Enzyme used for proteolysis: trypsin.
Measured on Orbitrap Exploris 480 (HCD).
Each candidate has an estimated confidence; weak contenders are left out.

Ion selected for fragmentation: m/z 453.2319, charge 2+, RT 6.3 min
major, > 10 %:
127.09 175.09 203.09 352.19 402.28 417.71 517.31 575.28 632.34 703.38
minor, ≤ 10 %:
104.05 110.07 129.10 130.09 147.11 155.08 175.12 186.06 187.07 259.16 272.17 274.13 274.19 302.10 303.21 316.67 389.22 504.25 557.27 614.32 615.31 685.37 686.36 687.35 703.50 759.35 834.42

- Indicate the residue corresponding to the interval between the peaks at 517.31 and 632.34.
  The gap comes to 115.03. The residue that fits is aspartate (D), residue mass 115.03.

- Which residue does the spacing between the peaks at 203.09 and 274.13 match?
  The residue matching the gap of 71.04 is alanine (A), residue mass 71.04.

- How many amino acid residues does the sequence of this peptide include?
  It has 8 residues.

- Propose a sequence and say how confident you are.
  AMADDVRK
Confidence in the match: 0.99

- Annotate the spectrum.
  * 104.05 = imm. M
* 129.10 = y1-H2O
* 130.09 = y1-NH3
* 147.11 = y1
* 175.09 = a2
* 187.07 = int. AD
* 203.09 = b2
* 259.16 = y4(2+)
* 274.13 = b3
* 302.10 = int. ADD
* 303.21 = y2
* 316.67 = y5(2+)
* 352.19 = y6(2+)
* 402.28 = y3
* 417.71 = y7(2+)
* 517.31 = y4
* 614.32 = y5-H2O
* 615.31 = y5-NH3
* 632.34 = y5
* 685.37 = y6-H2O
* 703.38 = y6
* 759.35 = b7
* 834.42 = y7